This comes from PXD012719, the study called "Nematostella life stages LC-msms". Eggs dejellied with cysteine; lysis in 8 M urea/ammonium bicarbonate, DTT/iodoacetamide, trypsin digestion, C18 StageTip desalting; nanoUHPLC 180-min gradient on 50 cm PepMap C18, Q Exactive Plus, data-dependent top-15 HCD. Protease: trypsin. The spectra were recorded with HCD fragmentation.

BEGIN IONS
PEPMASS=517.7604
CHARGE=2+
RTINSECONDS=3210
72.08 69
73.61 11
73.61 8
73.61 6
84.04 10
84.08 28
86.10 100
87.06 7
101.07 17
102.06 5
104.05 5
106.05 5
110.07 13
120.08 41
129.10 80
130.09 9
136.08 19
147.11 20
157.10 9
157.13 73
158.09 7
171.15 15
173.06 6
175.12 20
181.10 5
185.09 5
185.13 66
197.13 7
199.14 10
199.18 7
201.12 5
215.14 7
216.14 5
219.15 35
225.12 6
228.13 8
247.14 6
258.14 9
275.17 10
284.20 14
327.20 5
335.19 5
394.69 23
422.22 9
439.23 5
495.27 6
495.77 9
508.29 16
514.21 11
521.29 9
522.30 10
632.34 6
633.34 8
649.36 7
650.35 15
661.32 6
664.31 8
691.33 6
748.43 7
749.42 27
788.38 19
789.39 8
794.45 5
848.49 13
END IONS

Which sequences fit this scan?
VFPSDVDQK
Posterior probability: 98%

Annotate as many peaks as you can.
72.08 imm V, 84.04 imm Q-NH3, 84.08 imm K-NH3, 101.07 imm Q, 120.08 imm F, 129.10 y1-H2O, 130.09 y1-NH3, 147.11 y1, 219.15 a2, 247.14 b2, 258.14 y2-NH3, 275.17 y2, 394.69 y7++, 514.21 internal PSDVD, 691.33 y6, 788.38 y7

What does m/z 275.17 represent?
mz=275.17; ion=y2; description=the last 2 residues (QK), charge 1+